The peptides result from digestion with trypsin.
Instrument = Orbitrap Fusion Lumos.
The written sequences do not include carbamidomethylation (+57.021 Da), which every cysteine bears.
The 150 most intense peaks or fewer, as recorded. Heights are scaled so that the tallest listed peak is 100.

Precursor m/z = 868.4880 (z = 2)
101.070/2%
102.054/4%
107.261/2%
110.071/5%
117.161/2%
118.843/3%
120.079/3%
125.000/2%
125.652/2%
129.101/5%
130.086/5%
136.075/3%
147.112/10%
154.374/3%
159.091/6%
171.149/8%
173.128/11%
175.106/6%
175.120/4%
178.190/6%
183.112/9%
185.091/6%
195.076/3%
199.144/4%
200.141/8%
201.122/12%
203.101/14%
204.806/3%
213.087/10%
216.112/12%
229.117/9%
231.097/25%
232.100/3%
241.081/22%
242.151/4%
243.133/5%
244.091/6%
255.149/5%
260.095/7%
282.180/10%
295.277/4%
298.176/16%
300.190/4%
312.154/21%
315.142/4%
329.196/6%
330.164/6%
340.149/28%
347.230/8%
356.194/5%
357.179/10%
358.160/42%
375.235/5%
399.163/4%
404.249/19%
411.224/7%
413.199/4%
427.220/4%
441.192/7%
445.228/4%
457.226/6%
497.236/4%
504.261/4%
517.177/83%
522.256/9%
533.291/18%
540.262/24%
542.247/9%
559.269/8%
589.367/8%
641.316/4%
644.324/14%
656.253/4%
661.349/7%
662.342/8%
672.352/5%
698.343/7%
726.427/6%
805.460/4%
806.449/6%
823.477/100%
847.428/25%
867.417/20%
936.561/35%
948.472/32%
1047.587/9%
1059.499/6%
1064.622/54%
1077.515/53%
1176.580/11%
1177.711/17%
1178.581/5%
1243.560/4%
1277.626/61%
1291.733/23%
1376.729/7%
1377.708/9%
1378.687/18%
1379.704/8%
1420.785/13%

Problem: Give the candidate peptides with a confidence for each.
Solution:
  TTIENIQLPHTLLSR	99%

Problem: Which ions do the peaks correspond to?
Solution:
175.120  y1
375.235  y3
589.367  y5
726.427  y6
823.477  y7
936.561  y8
1064.622  y9
1177.711  y10
1291.733  y11
1420.785  y12
203.101  b2
445.228  b4
559.269  b5
672.352  b6
805.460  y7-H2O
806.449  y7-NH3
1047.587  y9-NH3
185.091  b2-H2O
298.176  b3-H2O
427.220  b4-H2O
542.247  b5-NH3
175.106  a2
356.194  internal NIQ
357.179  internal IEN
101.070  imm(Q)
102.054  imm(E)
110.071  imm(H)

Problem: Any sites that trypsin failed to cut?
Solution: No.